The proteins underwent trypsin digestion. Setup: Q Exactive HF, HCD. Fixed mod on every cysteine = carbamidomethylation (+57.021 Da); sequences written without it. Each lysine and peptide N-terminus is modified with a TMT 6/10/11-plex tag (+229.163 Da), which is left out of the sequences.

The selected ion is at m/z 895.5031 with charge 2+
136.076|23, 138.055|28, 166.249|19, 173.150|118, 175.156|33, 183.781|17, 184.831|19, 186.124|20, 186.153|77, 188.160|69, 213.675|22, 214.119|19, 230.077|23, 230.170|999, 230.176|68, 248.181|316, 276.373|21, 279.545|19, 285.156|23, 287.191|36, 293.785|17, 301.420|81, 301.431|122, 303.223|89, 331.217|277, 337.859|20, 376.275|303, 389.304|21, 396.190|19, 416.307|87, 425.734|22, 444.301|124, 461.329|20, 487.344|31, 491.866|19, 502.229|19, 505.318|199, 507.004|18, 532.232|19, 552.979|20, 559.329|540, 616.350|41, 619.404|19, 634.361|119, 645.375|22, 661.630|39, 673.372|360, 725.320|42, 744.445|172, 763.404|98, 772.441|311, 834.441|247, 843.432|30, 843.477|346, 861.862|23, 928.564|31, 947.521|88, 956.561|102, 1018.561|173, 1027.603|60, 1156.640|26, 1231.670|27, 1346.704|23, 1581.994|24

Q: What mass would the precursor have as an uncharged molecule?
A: 1788.992 Da, where the mass equals 2 times (m/z − 1.00728).

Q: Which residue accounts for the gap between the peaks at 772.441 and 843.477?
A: Peak-to-peak difference 71.036; matches alanine (A), residue mass 71.037.

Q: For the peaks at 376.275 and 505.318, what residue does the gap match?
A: Gap: 129.043 | Match: glutamate (E) | Residue mass: 129.043

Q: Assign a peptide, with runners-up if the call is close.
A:
1. TLDNVAIAEEEK - 0.99

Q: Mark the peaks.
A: 186.124 NV-CO internal | 214.119 NV internal | 230.077 DN internal | 230.170 whole tag | 285.156 NVA internal | 303.223 a1 | 331.217 b1 | 376.275 y1 | 416.307 a2 | 444.301 b2 | 505.318 y2 | 559.329 b3 | 616.350 y3-H2O | 634.361 y3 | 645.375 a4 | 673.372 b4 | 744.445 a5 | 763.404 y4 | 772.441 b5 | 834.441 y5 | 843.477 b6 | 928.564 a7 | 947.521 y6 | 956.561 b7 | 1018.561 y7 | 1027.603 b8 | 1156.640 b9 | 1231.670 y9 | 1346.704 y10

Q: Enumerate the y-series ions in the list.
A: y1, y2, y3, y4, y5, y6, y7, y9 and y10.

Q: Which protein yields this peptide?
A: (E3-independent) E2 ubiquitin-conjugating enzyme UBE2O (Ube2o, Q6ZPJ3), residues 864 to 875.